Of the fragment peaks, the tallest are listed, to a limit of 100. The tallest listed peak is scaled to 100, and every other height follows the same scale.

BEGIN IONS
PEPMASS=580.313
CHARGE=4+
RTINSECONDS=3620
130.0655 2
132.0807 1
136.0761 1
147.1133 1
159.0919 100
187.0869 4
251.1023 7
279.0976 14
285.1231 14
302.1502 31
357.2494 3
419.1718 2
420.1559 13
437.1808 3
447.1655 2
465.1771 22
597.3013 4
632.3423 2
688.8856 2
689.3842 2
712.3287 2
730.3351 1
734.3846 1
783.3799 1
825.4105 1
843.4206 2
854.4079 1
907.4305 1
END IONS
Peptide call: ELDRESIVLLENHDNALPLK
Confidence in the match: probable
Mods: none
Chemical formula: C101H168N28O34
Matched intensity: 6%
Backbone bonds with an ion: 6 of 19
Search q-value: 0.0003
Protein: beta-glucosidase (AO090701000274, Q2U8V9)
Residues: 405-424
Species: Aspergillus oryzae
Observed mass: 2317.223 Da
Annotated peaks: 357.2494 y3 | 632.3423 y11++ | 712.3287 b6-H2O | 843.4206 b7 | 689.3842 y12++ M+1 | 688.8856 y12++ | 147.1133 y1 | 825.4105 b7-H2O | 730.3351 b6

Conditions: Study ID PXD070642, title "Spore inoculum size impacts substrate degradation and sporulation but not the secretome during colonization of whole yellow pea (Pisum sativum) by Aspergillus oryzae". Organisms in this study: Lathyrus oleraceus and Aspergillus oryzae RIB40. The sample: material: aqueous extract of colonized pea; time: 7 days; medium: whole yellow pea (solid-state fermentation). The proteins had been digested by trypsin. The spectra were recorded on Orbitrap Exploris 480.